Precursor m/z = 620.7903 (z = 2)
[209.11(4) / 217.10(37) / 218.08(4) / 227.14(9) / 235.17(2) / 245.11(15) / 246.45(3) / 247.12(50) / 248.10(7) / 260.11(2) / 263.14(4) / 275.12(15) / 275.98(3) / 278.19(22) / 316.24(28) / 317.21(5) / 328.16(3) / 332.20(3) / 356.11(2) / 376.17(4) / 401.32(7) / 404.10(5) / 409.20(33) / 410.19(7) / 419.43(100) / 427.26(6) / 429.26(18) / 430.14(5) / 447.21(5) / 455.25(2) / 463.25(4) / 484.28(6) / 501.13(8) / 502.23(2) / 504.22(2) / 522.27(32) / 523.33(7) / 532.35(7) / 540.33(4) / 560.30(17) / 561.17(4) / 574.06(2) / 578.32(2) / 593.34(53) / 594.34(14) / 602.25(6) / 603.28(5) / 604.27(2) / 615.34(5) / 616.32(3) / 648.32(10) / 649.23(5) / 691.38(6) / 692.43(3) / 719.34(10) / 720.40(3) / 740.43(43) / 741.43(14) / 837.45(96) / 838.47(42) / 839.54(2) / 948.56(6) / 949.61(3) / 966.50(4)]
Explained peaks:
247.12 → a2
260.11 → y2-H2O
275.12 → b2
278.19 → y2
376.17 → a3
404.10 → b3
409.20 → y3
410.19 → y3 13C
419.43 → y7 2+
501.13 → b4
502.23 → b4 13C
522.27 → y4
523.33 → y4 13C
593.34 → y5
594.34 → y5 13C
648.32 → b5
649.23 → b5 13C
719.34 → b6
720.40 → b6 13C
740.43 → y6
741.43 → y6 13C
837.45 → y7
838.47 → y7 13C
948.56 → y8-H2O
949.61 → y8-H2O 13C
966.50 → y8
Call: (pyro)-QYEPFALMMK
Confidence: very high
Also possible: nothing close
Modifications: cyclisation to pyroglutamate on the N-terminus | Calculated monoisotopic mass: 1239.5668 Da | Explained intensity: 70% | Bond coverage: 7 of 9 | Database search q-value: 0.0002 | Order taken from the database: Q1-Y2, M9-K10

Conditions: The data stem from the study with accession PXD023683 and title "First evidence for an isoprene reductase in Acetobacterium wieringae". Conditions of this sample: organism: enrichment culture (Acetobacterium wieringae and Comamonas sp.); material: cells; medium: H2/bicarbonate minimal medium; treatment: no isoprene; time: 10 days. Proteins were proteolysed with trypsin. Spectra from Orbitrap Fusion Lumos, fragmentation method HCD. The fragment scans are low resolution (about ±0.5 m/z).